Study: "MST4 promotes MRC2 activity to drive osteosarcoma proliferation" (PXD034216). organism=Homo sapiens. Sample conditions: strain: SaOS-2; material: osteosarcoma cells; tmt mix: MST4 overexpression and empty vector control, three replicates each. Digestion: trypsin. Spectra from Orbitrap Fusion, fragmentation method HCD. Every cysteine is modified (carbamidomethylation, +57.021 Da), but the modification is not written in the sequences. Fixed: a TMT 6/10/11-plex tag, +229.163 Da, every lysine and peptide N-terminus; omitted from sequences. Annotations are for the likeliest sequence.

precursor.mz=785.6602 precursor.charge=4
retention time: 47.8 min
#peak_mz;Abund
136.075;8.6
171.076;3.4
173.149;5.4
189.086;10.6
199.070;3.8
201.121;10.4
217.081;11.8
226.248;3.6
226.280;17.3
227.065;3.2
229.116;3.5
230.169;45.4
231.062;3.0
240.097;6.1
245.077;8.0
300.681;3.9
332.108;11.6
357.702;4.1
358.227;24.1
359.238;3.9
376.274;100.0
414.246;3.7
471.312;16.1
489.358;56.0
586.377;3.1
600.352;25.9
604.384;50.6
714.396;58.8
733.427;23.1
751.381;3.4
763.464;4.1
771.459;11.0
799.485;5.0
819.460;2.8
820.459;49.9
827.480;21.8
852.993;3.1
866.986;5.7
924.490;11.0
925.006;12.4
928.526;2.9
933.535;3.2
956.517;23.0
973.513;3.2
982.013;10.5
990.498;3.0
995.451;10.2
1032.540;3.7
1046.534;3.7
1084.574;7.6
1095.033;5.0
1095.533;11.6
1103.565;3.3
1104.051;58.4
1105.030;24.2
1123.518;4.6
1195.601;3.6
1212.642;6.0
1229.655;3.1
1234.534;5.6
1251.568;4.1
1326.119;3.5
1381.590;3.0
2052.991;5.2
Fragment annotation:
136.075  imm(Y)
189.086  int SE-CO
199.070  int SE-H2O
201.121  int IS
217.081  int SE
227.065  int DE-H2O
229.116  int DI
230.169  cleaved tag
231.062  int DD
245.077  int DE
332.108  int SED
358.227  b1
376.274  y1
471.312  b2
489.358  y2
586.377  y3-H2O
600.352  b3
604.384  y3
714.396  b4
733.427  y4
751.381  int KYDD
799.485  a5
820.459  y5
827.480  b5
866.986  b10²⁺
924.490  b11²⁺
928.526  a6
933.535  y6
956.517  b6
973.513  b12-NH3²⁺
982.013  b12²⁺
1046.534  b13²⁺
1084.574  b7
1095.033  b14-H2O²⁺
1095.533  b14-NH3²⁺
1104.051  b14²⁺
1195.601  b8-NH3
1212.642  b8
1326.119  b18²⁺
Match: QLENLEQQKYDDEDISEDIK (very strong)
PTMs: only the fixed ones; Formula: C127[13C]12H222N29[15N]3O49; Intensity explained: 82%; Cleavages seen: 18 of 19; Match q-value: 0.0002; Source protein: V-type proton ATPase subunit H (ATP6V1H, Q9UI12); Protein positions: 317-336; Neutral mass: 3138.612 Da; Stretches of unproven order: K9-Y10